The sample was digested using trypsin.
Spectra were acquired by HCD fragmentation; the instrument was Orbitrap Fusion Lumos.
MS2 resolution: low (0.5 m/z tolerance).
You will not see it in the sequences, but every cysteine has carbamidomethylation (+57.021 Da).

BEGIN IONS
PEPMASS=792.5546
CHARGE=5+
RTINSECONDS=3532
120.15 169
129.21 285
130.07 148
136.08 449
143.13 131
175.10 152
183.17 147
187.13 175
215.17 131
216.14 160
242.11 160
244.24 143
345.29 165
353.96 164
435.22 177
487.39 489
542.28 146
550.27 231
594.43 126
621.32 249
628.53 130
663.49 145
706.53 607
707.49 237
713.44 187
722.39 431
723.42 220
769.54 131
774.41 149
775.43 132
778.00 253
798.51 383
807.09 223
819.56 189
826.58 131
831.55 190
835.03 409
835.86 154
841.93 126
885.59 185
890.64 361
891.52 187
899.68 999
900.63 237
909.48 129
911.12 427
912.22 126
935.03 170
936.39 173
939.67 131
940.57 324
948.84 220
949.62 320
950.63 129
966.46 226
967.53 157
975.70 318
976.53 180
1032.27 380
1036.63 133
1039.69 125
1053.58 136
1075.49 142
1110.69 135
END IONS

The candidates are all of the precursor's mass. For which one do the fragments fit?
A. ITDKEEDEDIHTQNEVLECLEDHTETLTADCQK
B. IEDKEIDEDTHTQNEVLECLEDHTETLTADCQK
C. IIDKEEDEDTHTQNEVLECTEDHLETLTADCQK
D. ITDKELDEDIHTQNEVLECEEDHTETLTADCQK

Candidate A, ITDKEEDEDIHTQNEVLECLEDHTETLTADCQK. Ion matches (b and y): 20 for A, 18 for B, 16 for C and 16 for D.

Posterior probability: 99%
Fragment annotation:
187.13 → a2+
215.17 → b2+
435.22 → y3+
550.27 → y4+
621.32 → y5+
663.49 → b11++
722.39 → y6+
723.42 → y6+ iso1
774.41 → y13++
778.00 → b13++
835.03 → b14++
899.68 → b15++
911.12 → y15++
936.39 → y8+
948.84 → b16++
975.70 → y16++
1032.27 → y17++
1075.49 → b9+